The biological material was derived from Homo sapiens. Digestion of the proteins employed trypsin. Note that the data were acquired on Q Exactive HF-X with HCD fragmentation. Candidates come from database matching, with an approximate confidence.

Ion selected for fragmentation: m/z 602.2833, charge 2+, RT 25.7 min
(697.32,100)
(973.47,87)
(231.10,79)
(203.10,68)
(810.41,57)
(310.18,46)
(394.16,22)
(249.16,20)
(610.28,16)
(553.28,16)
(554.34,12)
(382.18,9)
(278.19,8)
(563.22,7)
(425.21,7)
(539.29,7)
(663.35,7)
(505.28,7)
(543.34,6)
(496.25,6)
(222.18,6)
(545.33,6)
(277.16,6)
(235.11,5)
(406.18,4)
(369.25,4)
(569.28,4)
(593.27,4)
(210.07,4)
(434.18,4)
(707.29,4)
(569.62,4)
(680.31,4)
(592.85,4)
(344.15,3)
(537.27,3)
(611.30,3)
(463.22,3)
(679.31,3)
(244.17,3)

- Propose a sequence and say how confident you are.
  TEYLSNADER(+6)
Confidence: 99%
Could also be: n/a

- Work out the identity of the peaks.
  203.10 -> a2, 231.10 -> b2, 249.16 -> internal YL-CO, 277.16 -> internal YL, 310.18 -> y2, 394.16 -> b3, 425.21 -> y3, 496.25 -> y4, 610.28 -> y5, 679.31 -> y6-H2O, 697.32 -> y6, 810.41 -> y7, 973.47 -> y8

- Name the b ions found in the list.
  b2 and b3.

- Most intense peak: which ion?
  At m/z 697.32 the ion is y6, which denotes the last 6 residues (SNADER), charge 1+.